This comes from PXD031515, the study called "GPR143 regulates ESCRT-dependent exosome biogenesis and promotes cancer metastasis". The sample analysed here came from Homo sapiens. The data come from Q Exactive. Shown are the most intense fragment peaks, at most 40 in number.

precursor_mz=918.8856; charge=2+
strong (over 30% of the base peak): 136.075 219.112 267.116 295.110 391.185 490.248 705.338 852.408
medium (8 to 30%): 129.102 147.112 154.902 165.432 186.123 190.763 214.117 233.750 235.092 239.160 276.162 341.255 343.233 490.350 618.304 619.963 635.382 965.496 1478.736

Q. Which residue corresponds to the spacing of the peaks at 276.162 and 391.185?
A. Gap of 115.023 observed, consistent with residue mass 115.027 for aspartate (D).

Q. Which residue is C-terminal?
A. Lysine, K.

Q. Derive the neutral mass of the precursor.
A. 1835.757 Da, calculated as (m/z − 1.00728) × 2.

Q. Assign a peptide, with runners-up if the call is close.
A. YMADM[+15.9949]DELFSQVDEK (very high)

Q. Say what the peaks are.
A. {"267.116": "a(2)", "852.408": "y(7)", "295.110": "b(2)", "705.338": "y(6)", "490.248": "y(4)", "391.185": "y(3)", "136.075": "Imm-Y", "276.162": "y(2)", "618.304": "y(5)", "965.496": "y(8)", "147.112": "y(1)", "129.102": "y(1)-H2O"}

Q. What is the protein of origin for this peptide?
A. E3 ubiquitin-protein ligase CHIP (STUB1, Q9UNE7), residues 207 to 221.

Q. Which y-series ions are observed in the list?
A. y1, y2, y3, y4, y5, y6, y7 and y8.

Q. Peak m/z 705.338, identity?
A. Ion y(6) is the peak at m/z 705.338: the last 6 residues (SQVDEK), charge 1+.